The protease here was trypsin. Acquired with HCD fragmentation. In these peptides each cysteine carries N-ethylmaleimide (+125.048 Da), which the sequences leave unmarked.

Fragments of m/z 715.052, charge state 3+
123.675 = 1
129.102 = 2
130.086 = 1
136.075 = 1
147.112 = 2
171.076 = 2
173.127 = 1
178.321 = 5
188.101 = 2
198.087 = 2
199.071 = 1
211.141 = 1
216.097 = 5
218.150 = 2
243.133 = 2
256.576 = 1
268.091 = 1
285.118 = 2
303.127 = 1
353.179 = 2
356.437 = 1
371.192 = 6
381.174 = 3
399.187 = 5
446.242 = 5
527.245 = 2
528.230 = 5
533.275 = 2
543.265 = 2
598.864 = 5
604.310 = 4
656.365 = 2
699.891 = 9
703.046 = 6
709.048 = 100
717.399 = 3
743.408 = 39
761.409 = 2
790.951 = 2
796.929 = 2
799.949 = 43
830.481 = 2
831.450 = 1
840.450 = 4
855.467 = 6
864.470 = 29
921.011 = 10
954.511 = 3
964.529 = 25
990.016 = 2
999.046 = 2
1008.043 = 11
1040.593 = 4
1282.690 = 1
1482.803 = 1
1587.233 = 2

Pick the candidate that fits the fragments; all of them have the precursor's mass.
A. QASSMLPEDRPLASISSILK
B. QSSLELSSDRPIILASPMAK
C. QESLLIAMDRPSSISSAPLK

Answer B: QSSLELSSDRPIILASPMAK. Count the b and y ions that match: 2 for A, 17 for B and 2 for C.

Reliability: firm, 99%
Annotation: 129.102 = y(1)-H2O | 130.086 = y(1)-NH3 | 147.112 = y(1) | 188.101 = a(2) | 198.087 = b(2)-H2O | 199.071 = b(2)-NH3 | 216.097 = b(2) | 218.150 = y(2) | 243.133 = internal LE | 285.118 = b(3)-H2O | 303.127 = b(3) | 399.187 = b(4)-NH3 | 446.242 = y(4) | 527.245 = b(5)-H2O | 528.230 = b(5)-NH3 | 533.275 = y(5) | 543.265 = b(10)-H2O^2 | 598.864 = y(11)^2 | 604.310 = y(6) | 699.891 = y(13)^2 | 709.048 = parent-H2O^3 | 717.399 = y(7) | 743.408 = y(14)^2 | 761.409 = b(14)-H2O^2 | 790.951 = y(15)-H2O^2 | 796.929 = b(15)-H2O^2 | 799.949 = y(15)^2 | 830.481 = y(8) | 840.450 = b(16)-H2O^2 | 855.467 = y(16)-H2O^2 | 864.470 = y(16)^2 | 921.011 = y(17)^2 | 964.529 = y(18)^2 | 990.016 = b(19)-H2O^2 | 999.046 = y(19)-H2O^2 | 1008.043 = y(19)^2